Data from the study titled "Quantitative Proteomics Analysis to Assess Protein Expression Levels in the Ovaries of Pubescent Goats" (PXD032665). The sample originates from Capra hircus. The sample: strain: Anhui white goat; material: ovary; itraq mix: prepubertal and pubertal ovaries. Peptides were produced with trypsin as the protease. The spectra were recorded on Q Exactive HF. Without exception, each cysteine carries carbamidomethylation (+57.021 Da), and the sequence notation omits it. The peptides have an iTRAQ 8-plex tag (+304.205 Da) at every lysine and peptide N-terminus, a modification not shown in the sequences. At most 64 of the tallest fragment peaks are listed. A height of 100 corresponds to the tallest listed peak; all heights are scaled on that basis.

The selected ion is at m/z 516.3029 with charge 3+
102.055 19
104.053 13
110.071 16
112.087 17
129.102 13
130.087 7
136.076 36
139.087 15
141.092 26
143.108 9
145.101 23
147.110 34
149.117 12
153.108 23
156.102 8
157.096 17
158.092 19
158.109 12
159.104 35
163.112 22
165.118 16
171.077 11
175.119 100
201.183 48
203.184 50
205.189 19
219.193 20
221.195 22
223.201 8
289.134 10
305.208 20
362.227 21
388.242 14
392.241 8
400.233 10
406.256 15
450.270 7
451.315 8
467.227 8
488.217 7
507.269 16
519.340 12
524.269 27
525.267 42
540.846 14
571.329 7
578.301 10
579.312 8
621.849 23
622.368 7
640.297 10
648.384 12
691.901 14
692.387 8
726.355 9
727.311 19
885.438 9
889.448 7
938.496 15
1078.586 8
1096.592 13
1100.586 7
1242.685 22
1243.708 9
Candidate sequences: {"TLEKYER": 0.99}
PTMs: only the fixed ones
Calculated monoisotopic mass: 1545.8976 Da
Share of listed intensity explained: 24%
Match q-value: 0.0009
Neutral mass: 1545.887 Da
Order taken from the database: none
Interpreted peaks:
- immonium E, 102.055
- immonium R-NH3, 112.087
- immonium Y, 136.076
- y1-NH3, 158.092
- y1, 175.119
- b1, 406.256
- y4²⁺, 450.270
- y3, 467.227
- b2, 519.340
- b4²⁺, 540.846
- y6²⁺, 571.329
- b5²⁺, 622.368
- b3, 648.384